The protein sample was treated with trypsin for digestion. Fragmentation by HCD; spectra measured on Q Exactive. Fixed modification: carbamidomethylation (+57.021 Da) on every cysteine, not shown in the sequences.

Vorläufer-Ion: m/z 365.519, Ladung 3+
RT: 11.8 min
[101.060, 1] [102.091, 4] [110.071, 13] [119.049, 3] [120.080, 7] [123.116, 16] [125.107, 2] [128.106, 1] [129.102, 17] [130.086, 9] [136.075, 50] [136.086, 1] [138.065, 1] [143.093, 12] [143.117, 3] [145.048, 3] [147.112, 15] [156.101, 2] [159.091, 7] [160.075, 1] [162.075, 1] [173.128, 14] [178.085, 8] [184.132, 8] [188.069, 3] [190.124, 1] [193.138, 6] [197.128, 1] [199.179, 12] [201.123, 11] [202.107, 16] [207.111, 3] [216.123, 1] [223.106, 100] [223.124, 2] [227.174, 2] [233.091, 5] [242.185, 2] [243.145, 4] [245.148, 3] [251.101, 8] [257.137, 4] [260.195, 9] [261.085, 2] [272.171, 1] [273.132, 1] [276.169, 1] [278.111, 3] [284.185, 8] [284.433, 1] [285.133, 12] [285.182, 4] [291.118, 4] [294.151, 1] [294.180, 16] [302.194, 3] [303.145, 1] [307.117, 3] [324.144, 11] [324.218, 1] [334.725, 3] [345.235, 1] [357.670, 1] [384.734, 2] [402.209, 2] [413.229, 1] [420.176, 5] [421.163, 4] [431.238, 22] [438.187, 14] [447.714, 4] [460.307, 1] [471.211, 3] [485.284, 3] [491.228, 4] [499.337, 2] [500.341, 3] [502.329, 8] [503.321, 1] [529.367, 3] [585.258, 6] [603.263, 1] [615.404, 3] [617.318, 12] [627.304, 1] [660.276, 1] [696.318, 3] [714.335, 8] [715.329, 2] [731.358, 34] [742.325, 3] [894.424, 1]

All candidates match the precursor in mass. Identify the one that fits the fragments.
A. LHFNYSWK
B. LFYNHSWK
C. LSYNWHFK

Answer: C

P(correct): 99%
Peaks accounted for:
m/z 110.071: Imm-H
m/z 120.080: Imm-F
m/z 129.102: y1-H2O
m/z 130.086: y1-NH3
m/z 136.075: Imm-Y
m/z 147.112: y1
m/z 159.091: Imm-W
m/z 173.128: a2
m/z 201.123: b2
m/z 216.123: y3^2
m/z 276.169: y2-H2O
m/z 294.180: y2
m/z 357.670: y5-NH3^2
m/z 413.229: y3-H2O
m/z 431.238: y3
m/z 438.187: internal-NWH
m/z 447.714: y6^2
m/z 471.211: internal-WHF
m/z 491.228: y7^2
m/z 585.258: internal-NWHF
m/z 617.318: y4
m/z 714.335: y5-NH3
m/z 731.358: y5
m/z 894.424: y6